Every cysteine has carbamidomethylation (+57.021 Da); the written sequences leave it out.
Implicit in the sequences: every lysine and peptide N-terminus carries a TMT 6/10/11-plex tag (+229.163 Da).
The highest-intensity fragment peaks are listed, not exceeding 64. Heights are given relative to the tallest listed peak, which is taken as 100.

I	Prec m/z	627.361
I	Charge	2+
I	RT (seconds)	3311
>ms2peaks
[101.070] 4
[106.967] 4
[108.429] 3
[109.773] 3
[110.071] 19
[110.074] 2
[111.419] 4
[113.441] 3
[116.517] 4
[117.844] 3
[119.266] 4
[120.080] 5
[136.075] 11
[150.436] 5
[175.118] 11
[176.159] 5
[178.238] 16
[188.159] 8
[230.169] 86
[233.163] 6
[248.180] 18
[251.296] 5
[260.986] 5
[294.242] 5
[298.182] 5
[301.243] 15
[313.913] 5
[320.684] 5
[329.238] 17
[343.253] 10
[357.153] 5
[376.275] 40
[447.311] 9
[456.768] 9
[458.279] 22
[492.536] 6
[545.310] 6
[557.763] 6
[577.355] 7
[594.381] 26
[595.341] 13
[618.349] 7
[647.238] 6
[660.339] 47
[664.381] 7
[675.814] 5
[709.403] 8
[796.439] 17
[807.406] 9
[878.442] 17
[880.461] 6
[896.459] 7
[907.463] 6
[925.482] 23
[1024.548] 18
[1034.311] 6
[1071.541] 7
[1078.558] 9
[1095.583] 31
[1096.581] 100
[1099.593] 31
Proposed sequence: VESDFAK
Certainty: 0.99
Calculated mass: 1252.7069 Da | Share of listed intensity explained: 45% | Bond coverage: 6 of 6 | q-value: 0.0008 | Protein: Protein disulfide-isomerase (P4HB, A0ABI7YP54) | Protein positions: 166-172 | Protein's organism: Felis catus | Neutral mass: 1252.707 Da | Peptide ends: one end was not made by the enzyme | Residues whose order the peaks leave open: none
What each peak is: 120.08: imm F, 230.17: tag ion, 301.24: a(1)+, 329.24: b(1)+, 376.28: y(1)+, 447.31: y(2)+, 458.28: b(2)+, 545.31: b(3)+, 577.36: y(3)-NH3+, 594.38: y(3)+, 618.35: parent-H2O++, 660.34: b(4)+, 709.40: y(4)+, 796.44: y(5)+, 807.41: b(5)+, 878.44: b(6)+, 907.46: y(6)-H2O+, 925.48: y(6)+

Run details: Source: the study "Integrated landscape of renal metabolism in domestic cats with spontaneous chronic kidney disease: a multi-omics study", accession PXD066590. Origin (species): Felis catus. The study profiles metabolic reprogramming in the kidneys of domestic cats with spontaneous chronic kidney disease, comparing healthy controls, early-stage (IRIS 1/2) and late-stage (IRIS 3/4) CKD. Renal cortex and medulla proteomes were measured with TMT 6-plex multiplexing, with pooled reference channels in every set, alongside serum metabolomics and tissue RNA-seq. Experimental condition: material: kidney cortex. Peptides were generated by digestion with trypsin. Spectra were acquired on Orbitrap Fusion Lumos.